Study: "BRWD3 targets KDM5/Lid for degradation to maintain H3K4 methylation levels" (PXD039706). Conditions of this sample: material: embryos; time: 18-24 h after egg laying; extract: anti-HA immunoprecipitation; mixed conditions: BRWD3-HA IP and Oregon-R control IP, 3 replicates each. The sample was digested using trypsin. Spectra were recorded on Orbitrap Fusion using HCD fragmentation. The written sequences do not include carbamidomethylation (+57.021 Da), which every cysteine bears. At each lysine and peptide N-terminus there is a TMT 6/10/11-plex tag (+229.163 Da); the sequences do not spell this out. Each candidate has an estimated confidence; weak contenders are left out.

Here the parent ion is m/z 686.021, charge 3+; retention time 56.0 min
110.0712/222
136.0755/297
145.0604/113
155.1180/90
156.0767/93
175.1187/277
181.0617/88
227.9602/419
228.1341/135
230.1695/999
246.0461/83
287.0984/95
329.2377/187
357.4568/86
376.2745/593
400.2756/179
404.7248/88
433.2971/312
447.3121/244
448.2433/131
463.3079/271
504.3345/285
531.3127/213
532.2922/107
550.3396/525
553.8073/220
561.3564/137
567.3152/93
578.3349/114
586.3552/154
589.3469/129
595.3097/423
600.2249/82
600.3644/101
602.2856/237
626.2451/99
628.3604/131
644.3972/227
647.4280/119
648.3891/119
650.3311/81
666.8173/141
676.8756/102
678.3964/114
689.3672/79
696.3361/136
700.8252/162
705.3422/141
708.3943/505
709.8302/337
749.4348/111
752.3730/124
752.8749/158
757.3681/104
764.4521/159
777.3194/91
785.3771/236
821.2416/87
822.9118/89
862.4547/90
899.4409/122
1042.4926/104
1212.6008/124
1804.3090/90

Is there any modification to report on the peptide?
Yes, list oxidation on M1.

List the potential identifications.
M[Oxidation]AFLPTDGNDAQSSK (99%)

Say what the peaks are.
{"intact tag": 230.1695, "int DGN": 287.0984, "y1": 376.2745, "b2": 448.2433, "y2": 463.3079, "b3-CH4SO": 531.3127, "y3": 550.3396, "a3": 567.3152, "b3": 595.3097, "int PTDGND": 600.2249, "b4-CH4SO": 644.3972, "y4": 678.3964, "b4": 708.3943, "y5": 749.4348}

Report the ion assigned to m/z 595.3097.
The ion observed at m/z 595.3097 is b3. It represents the first 3 residues (MAF), charge 1+.